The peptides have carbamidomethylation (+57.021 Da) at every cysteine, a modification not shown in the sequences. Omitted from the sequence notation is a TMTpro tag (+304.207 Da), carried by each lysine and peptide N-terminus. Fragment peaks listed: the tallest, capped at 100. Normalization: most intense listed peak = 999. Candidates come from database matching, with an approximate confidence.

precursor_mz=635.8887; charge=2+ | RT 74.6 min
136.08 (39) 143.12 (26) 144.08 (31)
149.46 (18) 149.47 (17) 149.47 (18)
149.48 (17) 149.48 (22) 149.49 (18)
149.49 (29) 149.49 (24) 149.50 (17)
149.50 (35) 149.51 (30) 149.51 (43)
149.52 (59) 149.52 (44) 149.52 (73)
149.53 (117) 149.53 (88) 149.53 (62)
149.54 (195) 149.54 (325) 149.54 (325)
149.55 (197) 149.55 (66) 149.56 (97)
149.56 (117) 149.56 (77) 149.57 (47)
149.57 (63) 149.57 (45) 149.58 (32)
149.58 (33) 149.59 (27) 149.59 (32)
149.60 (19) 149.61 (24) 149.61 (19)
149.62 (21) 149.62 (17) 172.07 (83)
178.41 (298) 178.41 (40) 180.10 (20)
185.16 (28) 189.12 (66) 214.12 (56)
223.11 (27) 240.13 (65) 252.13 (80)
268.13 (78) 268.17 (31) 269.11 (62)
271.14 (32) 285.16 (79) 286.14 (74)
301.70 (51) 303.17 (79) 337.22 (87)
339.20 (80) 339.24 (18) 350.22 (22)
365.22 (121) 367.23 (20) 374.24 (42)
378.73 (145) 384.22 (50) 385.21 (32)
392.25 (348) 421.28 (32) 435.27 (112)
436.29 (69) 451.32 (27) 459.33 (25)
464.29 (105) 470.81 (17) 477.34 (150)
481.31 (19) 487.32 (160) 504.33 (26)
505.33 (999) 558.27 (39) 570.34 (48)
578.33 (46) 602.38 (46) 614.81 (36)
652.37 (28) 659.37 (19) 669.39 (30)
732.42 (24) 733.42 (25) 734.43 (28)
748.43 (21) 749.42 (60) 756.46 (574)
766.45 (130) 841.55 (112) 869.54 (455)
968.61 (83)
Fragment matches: 189.12 (y_2); 252.13 (internal PPG); 268.17 (internal PGL); 271.14 (internal VNG); 285.16 (y_3-18); 286.14 (y_3-17); 303.17 (y_3); 365.22 (internal IPPG); 367.23 (internal PGLV); 384.22 (y_4-18); 385.21 (y_4-17); 392.25 (b_1); 464.29 (internal PPGLV); 477.34 (a_2); 487.32 (b_2-18); 505.33 (b_2); 578.33 (internal PPGLVN); 602.38 (b_3); 652.37 (y_7-17); 669.39 (y_7); 749.42 (y_8-17); 756.46 (b_5); 766.45 (y_8); 841.55 (a_6); 869.54 (b_6); 968.61 (b_7)
Top hit: SIPPGLVNGL [high, 99%]
Formula: C52[13C]7H100N12[15N]2O16
Precursor error: +0.9 ppm
Backbone bonds with an ion: 7 of 9
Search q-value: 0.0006
Protein: BH3-interacting domain death agonist (BID, P55957)
Organism: Homo sapiens
Neutral mass: 1269.763 Da
Peptide ends: one end was not made by the enzyme
Stretches of unproven order: P4-G5, G9-L10

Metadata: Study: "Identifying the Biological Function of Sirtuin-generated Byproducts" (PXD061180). Source organism: Homo sapiens. Experimental condition: strain: HCT116; material: cell lysate; extract: soluble fraction after 48-58 °C heat gradient; multiplexed treatments: water control, O-acetyl-ADP-ribose, ADP-ribose, nicotinamide, NAD, AMP (1 mM each). The digestion used trypsin. MS instrument: Orbitrap Fusion Lumos | fragmentation: HCD.